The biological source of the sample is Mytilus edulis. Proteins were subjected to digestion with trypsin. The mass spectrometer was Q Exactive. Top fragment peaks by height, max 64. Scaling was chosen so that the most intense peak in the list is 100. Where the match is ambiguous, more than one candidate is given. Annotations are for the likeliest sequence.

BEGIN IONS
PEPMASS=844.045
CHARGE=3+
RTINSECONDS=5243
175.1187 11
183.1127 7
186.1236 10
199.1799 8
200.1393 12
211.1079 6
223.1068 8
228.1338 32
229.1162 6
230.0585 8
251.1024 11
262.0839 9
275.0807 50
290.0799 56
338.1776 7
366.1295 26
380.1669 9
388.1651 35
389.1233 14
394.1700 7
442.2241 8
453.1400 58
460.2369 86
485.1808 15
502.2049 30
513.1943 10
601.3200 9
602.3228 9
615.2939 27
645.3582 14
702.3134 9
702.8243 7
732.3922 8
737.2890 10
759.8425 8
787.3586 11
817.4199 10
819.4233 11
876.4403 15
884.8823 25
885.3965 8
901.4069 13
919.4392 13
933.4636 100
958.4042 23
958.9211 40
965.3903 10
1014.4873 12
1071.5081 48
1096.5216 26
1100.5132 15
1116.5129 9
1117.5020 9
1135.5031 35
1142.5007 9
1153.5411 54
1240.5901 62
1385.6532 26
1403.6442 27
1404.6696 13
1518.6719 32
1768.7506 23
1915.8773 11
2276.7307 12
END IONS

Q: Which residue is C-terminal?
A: Lysine, written K.

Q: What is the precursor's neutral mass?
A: 2529.113 Da, calculated as (m/z − 1.00728) × 3.

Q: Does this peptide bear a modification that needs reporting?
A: Yep: carbamidomethylation on C3.

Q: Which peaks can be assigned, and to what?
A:
460.2369: y4
645.3582: y6
732.3922: y7
819.4233: y8
876.4403: y9
933.4636: y10
1096.5216: y11
1153.5411: y12
1240.5901: y13
1403.6442: y14
702.3134: y14^2+
1518.6719: y15
759.8425: y15^2+
1768.7506: y17
884.8823: y17^2+
958.4042: y18^2+
228.1338: b2
388.1651: b3
502.2049: b4
615.2939: b5
442.2241: y4-H2O
1385.6532: y14-H2O
211.1079: b2-NH3
485.1808: b4-NH3
200.1393: a2
186.1236: internal GK
223.1068: internal SY-CO
251.1024: internal SY
275.0807: internal NC[Carbamidomethyl]
366.1295: internal SYD
389.1233: internal NC[Carbamidomethyl]N
513.1943: internal FSYD

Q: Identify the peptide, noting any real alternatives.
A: INC[Carbamidomethyl]NIFSYDYSGYGGSSGKPSEK
Probability: 0.99

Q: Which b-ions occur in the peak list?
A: b2, b3, b4 and b5.

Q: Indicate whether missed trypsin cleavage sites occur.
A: No site was missed.